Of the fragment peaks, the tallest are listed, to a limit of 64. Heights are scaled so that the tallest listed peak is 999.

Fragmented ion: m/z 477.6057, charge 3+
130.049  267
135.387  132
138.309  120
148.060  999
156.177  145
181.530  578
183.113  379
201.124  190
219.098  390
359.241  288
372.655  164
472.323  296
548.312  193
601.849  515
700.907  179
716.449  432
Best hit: EVGTEAKMLLLAR (90%)
Modifications: none; Formula: C62H111N17O19S; Share of listed intensity explained: 33%; Bond coverage: 4 of 12; From protein: Proteasomal ATPase-associated factor 1 (PAAF1, Q9BRP4); Organism: Homo sapiens; Measured neutral mass: 1429.795 Da; Residues whose order the peaks leave open: E1-V2, G3-K7, M8-L9, L11-R13
Peaks accounted for:
- y3 +LAR, 359.241
- y4 +L, 472.323
- y6 +ML, 716.449
- y11++, 601.849
- a2, 201.124

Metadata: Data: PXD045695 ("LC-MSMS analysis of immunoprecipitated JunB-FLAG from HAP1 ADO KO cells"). Taxon: Homo sapiens. Experimental condition: strain: HAP1; material: cells; genotype: ADO knockout, transfected with JUNB-FLAG plasmid; health: chronic myelogenous leukemia derived cell line; treatment: non-targeting control siRNA; dose: 25 nM siRNA; medium: IMDM; extract: JUNB-FLAG immunoprecipitation (Flag-Trap), Arg-C digest. MS instrument: Orbitrap Eclipse | fragmentation: HCD.